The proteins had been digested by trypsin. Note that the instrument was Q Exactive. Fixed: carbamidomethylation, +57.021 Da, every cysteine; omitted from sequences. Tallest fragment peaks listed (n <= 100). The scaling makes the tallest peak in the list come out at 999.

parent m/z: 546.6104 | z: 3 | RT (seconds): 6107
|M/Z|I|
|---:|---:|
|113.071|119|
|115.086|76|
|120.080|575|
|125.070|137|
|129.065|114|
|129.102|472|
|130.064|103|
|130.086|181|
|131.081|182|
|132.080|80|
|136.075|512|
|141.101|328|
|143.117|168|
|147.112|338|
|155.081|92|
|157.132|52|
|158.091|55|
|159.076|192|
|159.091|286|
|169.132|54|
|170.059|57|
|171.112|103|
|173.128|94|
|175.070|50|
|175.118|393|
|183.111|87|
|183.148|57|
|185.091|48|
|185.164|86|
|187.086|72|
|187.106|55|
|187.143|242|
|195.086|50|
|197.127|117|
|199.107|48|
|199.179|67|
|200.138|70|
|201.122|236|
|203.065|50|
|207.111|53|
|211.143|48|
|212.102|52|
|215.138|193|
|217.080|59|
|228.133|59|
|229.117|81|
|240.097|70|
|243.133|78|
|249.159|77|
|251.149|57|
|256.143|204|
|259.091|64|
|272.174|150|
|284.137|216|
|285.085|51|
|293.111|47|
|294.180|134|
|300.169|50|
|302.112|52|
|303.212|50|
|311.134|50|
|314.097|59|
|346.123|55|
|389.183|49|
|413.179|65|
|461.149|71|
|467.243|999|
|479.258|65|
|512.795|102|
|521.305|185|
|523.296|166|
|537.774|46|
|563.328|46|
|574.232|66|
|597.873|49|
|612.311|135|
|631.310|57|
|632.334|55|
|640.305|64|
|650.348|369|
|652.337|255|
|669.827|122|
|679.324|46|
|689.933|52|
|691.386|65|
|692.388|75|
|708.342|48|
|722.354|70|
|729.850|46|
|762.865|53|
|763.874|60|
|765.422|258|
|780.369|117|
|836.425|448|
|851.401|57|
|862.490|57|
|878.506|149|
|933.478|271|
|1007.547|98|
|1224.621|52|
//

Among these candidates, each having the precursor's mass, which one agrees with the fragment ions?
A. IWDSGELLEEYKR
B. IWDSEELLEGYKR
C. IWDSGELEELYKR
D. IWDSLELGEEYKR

B, namely IWDSEELLEGYKR. b and y ions matched to peaks: 6 for A, 11 for B, 6 for C and 6 for D.

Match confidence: secure, 99%
Annotated peaks: Imm-Y at 136.075, y1-NH3 at 158.091, Imm-W at 159.091, y1 at 175.118, a2 at 272.174, b2 at 300.169, y2 at 303.212, SEE internal at 346.123, DSEE internal at 461.149, y4 at 523.296, y10++ at 612.311, y5 at 652.337, y11++ at 669.827, y12++ at 762.865, y6 at 765.422, y7 at 878.506, y8 at 1007.547